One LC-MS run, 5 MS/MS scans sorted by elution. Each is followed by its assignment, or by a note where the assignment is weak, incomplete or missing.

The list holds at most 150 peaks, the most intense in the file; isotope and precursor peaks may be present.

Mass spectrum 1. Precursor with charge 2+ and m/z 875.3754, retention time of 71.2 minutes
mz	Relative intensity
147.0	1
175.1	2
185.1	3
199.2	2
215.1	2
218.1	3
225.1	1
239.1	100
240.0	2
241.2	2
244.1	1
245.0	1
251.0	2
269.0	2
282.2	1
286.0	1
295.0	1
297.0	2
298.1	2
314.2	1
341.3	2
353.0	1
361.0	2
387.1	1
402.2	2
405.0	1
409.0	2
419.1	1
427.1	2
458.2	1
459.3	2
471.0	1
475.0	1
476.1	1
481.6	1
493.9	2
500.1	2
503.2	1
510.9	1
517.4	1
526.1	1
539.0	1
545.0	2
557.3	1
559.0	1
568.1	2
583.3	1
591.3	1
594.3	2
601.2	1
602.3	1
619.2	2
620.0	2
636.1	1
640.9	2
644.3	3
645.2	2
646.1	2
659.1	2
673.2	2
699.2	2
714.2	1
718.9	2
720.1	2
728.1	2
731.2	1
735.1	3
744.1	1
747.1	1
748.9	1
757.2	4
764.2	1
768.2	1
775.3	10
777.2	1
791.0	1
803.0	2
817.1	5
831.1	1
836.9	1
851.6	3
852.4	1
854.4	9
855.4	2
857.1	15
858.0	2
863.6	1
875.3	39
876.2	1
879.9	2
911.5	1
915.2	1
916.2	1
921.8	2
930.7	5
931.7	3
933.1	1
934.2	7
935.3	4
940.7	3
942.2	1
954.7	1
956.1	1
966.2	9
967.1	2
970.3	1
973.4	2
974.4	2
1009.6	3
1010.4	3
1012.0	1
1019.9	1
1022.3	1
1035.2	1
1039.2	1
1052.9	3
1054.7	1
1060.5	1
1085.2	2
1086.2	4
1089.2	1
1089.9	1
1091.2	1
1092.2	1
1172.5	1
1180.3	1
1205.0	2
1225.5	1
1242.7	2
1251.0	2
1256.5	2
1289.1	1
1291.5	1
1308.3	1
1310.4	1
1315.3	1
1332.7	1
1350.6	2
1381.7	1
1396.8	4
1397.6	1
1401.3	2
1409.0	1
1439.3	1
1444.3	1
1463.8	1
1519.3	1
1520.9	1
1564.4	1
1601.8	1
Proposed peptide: no peptide assigned

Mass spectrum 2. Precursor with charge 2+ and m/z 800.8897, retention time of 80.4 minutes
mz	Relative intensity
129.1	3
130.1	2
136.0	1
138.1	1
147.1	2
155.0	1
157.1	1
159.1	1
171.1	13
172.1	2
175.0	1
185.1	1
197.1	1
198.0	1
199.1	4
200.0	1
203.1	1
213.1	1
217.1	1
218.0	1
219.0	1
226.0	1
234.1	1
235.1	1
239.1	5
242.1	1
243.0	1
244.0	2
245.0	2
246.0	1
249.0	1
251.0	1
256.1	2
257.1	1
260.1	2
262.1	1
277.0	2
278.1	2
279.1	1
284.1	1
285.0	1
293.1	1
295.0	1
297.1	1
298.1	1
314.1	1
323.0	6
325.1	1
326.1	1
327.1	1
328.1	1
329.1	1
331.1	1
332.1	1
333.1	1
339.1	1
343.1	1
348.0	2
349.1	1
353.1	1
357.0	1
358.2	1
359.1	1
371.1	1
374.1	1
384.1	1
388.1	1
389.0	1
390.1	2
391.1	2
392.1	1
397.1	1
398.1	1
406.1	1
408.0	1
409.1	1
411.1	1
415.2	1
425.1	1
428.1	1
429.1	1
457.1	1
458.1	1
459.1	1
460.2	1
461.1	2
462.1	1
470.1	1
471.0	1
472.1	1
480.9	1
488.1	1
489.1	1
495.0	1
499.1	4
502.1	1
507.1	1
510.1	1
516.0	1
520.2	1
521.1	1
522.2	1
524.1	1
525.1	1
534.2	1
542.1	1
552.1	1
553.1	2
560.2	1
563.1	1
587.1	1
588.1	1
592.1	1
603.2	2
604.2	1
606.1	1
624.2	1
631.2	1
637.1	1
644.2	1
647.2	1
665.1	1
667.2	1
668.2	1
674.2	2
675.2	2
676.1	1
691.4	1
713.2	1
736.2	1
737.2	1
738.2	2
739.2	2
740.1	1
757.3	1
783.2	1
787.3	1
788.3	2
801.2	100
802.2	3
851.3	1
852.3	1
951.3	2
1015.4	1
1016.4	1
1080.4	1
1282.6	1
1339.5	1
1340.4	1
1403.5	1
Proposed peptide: VVGSDEYLAM[+15.9949]ELMK [0.99]
Assigned peaks: 129.1 y1-H2O, 136.0 immonium Y, 147.1 y1, 171.1 a2, 199.1 b2, 256.1 b3, 260.1 y2-H2O, 278.1 y2, 325.1 b4-H2O, 343.1 b4, 374.1 y3-NH3, 391.1 y3, 392.1 y3 13C, 520.2 y4, 587.1 b6, 667.2 y5, 668.2 y5 13C, 738.2 y6, 851.3 y7

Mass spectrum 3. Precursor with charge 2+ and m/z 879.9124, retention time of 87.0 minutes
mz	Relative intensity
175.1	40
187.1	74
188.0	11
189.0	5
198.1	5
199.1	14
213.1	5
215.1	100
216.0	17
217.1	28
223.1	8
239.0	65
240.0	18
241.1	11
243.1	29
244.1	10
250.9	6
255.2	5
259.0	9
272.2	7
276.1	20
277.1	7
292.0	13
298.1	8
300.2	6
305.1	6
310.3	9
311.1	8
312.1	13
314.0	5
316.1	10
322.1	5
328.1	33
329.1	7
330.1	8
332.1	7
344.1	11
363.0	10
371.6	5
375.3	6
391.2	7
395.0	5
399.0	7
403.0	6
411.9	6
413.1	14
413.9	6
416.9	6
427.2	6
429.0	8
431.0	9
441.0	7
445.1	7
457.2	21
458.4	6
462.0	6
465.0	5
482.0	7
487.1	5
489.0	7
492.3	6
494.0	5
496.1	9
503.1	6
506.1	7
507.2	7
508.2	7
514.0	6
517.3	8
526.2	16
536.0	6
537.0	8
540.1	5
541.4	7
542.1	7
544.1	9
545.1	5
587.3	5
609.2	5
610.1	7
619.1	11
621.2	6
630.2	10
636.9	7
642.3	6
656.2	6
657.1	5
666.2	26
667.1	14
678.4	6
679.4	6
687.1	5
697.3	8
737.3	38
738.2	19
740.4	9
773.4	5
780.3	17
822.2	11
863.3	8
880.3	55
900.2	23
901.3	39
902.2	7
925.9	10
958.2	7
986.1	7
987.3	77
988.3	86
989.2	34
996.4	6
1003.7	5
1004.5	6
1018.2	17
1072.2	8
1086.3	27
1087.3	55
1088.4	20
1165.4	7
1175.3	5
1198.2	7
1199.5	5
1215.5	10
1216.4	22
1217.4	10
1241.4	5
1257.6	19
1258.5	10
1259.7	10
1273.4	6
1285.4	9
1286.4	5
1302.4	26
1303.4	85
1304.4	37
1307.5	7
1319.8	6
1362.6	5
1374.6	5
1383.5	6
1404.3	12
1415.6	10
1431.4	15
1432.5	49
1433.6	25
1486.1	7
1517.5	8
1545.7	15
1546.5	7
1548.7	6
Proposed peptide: DVIESEVSYAC[+57.0215]MVTR [0.99]
Assigned peaks: 175.1 y1, 187.1 a2, 215.1 b2, 259.0 y2-NH3, 276.1 y2, 300.2 a3, 328.1 b3, 375.3 y3, 429.0 a4, 457.2 b4, 506.1 y4, 526.2 b5-H2O, 544.1 b5, 666.2 y5, 667.1 y5 13C, 737.3 y6, 738.2 y6 13C, 822.2 y14^2, 900.2 y7, 987.3 y8, 1086.3 y9, 1215.5 y10, 1285.4 y11-NH3, 1286.4 y11-NH3 13C, 1302.4 y11, 1431.4 y12

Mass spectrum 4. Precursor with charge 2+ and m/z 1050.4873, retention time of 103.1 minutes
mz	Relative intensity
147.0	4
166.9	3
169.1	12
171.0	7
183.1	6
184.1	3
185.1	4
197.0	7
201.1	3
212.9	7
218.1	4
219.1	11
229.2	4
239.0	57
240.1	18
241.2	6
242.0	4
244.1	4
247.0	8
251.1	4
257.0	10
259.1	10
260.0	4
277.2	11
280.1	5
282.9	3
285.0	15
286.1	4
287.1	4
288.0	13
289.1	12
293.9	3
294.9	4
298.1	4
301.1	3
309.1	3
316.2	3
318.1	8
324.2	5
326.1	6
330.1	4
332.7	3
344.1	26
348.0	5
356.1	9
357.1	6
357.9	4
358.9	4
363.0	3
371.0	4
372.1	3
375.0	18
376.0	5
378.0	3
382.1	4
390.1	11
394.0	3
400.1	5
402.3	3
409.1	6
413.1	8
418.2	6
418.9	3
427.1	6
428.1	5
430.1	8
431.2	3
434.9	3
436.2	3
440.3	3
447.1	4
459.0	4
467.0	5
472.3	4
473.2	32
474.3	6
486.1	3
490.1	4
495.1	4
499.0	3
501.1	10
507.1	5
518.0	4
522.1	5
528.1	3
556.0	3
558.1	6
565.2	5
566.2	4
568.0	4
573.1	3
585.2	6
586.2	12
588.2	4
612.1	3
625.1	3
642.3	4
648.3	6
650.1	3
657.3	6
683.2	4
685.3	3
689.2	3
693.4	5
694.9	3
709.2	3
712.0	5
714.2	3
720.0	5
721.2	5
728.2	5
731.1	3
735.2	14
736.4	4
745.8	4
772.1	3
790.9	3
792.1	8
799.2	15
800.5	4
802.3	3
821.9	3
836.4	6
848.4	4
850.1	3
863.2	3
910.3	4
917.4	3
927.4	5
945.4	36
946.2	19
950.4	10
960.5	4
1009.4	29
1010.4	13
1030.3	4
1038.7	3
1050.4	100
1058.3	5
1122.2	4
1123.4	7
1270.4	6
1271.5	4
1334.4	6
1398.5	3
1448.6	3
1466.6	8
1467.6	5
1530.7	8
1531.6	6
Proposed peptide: DMAGMPVM[+15.9949]ELPLSFM[+15.9949]EAAK [0.70]; or DMAGM[+15.9949]PVMELPLSFM[+15.9949]EAAK [0.20]
Same sequence; the site is what is uncertain.
Assigned peaks, taking the likeliest candidate: 147.0 y1, 201.1 y2-NH3, 218.1 y2, 219.1 a2, 247.0 b2, 318.1 b3, 375.0 b4, 376.0 b4 13C, 400.1 y4-H2O, 418.2 y4, 565.2 y5, 585.2 b6-H2O, 712.0 y6, 799.2 y7, 927.4 y17^2, 1009.4 y9, 1010.4 y9 13C, 1398.5 y12

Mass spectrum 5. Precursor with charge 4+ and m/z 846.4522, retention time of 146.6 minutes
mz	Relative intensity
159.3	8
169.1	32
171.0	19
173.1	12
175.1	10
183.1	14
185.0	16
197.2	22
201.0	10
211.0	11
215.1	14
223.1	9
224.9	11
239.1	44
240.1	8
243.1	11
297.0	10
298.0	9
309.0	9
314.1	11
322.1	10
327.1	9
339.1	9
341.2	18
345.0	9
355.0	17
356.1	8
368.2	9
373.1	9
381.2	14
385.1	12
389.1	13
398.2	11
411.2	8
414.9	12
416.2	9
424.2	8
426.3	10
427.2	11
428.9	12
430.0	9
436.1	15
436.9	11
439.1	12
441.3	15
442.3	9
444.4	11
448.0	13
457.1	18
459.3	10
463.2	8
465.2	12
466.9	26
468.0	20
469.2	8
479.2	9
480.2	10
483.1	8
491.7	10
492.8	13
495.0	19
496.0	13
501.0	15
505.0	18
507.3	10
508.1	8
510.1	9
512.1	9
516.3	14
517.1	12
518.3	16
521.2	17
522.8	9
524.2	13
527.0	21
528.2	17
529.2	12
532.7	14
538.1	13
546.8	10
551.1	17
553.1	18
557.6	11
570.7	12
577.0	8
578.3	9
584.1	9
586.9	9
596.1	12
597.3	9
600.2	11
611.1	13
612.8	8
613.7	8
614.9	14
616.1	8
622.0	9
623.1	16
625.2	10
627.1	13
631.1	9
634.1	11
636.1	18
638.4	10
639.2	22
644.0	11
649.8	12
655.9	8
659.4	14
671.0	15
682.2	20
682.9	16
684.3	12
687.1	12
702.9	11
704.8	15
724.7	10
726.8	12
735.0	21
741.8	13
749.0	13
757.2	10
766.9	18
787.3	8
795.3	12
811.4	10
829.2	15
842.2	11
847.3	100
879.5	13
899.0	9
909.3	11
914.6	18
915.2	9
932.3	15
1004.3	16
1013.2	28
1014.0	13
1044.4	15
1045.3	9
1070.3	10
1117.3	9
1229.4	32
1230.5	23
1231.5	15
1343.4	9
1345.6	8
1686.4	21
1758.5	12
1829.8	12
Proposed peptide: VASSALSTLTVLTDPVAADDLLGKLYEAEYTR [0.90]
Assigned peaks: 171.0 b2, 175.1 y1, 327.1 b4-H2O, 345.0 b4, 398.2 b5-H2O, 439.1 y3, 522.8 y8^2, 586.9 y9^2, 639.2 y5, 842.2 precursor-H2O^4, 914.6 y16^2, 1044.4 y8, 1045.3 y8 13C, 1229.4 y10, 1230.5 y10 13C

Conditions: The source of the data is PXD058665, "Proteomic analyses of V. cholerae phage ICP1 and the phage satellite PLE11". The study's record names Vibrio cholerae O1 biovar El Tor str. N16961 and Vibrio phage ICP1_2006_E. Experimental condition: strain: ICP1_2006_Dha_E deltaCRISPR deltacas2-3; material: purified ICP1 virions; genotype: PLE-negative host; treatment: infection with ICP1_2006_Dha_E deltaCRISPR deltacas2-3 at MOI 2.5. Proteins were digested with trypsin. The peptide ions were fragmented by HCD; the mass spectrometer was Orbitrap Fusion Lumos. Fragments were measured at unit resolution, so match them within 0.5 m/z.